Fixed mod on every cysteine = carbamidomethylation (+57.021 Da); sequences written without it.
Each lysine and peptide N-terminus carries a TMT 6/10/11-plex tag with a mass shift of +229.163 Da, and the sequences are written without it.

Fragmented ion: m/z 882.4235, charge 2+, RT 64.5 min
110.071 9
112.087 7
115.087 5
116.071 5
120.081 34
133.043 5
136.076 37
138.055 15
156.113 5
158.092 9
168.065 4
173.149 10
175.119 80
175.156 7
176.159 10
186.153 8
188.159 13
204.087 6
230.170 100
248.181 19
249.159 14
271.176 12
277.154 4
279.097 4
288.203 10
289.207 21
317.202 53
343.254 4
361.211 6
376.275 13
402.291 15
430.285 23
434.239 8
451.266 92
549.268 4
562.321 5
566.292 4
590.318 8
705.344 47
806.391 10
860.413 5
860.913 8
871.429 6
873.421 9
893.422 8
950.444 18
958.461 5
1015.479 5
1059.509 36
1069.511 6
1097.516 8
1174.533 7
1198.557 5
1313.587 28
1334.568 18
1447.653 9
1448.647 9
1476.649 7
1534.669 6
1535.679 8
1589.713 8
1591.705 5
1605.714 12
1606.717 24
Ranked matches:
#1 SICDTSGFTDYIR 99%
Modifications: only the fixed ones
Chemical formula: C73[13C]4H119N18[15N]O26S
Theoretical neutral mass: 1762.8399 Da
Mass error: -4.2 ppm
Bonds covered: 12 of 12
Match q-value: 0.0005
Protein: E1 ubiquitin-activating enzyme (uba1, A0A669C3H2)
Cleavage: one end was not made by the enzyme
Residues whose order the peaks leave open: none
Annotated peaks: Imm-R-NH3 112.087, Imm-F 120.081, Imm-C(cam) 133.043, Imm-Y 136.076, y1-NH3 158.092, y1 175.119, tag ion 230.170, internal-YI-CO 249.159, y2-NH3 271.176, internal-YI 277.154, internal-DY 279.097, y2 288.203, a1 289.207, b1 317.202, a2 402.291, b2 430.285, y3-NH3 434.239, y3 451.266, y4-NH3 549.268, a3 562.321, y4 566.292, b3 590.318, b4 705.344, b5 806.391, y7 871.429, p-H2O^2 873.421, b6 893.422, b7 950.444, y8 958.461, y9 1059.509, a8 1069.511, b8 1097.516, y10 1174.533, b9 1198.557, b10 1313.587, y11 1334.568, y12 1447.653, a11 1448.647, b11 1476.649

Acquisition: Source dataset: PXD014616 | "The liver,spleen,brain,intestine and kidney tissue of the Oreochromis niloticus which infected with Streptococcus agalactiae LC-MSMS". Sample: Oreochromis niloticus niloticus. Recorded for this sample: fraction: 10. Proteins were subjected to digestion with trypsin. Instrument = Q Exactive; fragmentation = HCD.